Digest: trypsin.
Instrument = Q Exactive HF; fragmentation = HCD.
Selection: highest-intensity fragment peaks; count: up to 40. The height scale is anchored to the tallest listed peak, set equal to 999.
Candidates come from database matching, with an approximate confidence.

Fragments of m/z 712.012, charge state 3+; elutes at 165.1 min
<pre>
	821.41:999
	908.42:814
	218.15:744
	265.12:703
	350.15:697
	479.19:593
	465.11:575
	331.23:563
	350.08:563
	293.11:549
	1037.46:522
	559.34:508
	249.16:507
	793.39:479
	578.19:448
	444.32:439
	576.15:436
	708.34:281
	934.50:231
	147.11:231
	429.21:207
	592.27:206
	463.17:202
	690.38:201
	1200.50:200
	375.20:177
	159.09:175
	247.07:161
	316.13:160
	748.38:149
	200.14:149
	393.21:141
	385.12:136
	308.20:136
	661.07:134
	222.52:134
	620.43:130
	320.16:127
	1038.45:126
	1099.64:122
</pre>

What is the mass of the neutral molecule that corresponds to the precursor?
The value is 2133.014 Da, the product of (m/z − 1.00728) and 3.

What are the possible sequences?
1) TKYWELIYEDCMDLIAK: 0.99

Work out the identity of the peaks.
y1 (147.11); Imm-W (159.09); y2-H2O (200.14); y2 (218.15); int MD (247.07); int YE-CO (265.12); int YE (293.11); int WE (316.13); y3 (331.23); int DCM (350.08); int YW (350.15); b3-H2O (375.20); b3 (393.21); int WEL (429.21); y4 (444.32); int CMDL (463.17); int DCMD (465.11); int YWE (479.19); y5 (559.34); int YWEL (592.27); y6 (690.38); b5 (708.34); y7 (793.39); b6 (821.41); y8 (908.42); b7 (934.50); y9 (1037.46); y10 (1200.50)

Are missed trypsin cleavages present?
Missed after K2; count 1.

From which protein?
Citrate synthase (CS, A0ABI7ZYG6), residues 206 to 222.

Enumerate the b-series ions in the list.
b3, b5, b6 and b7.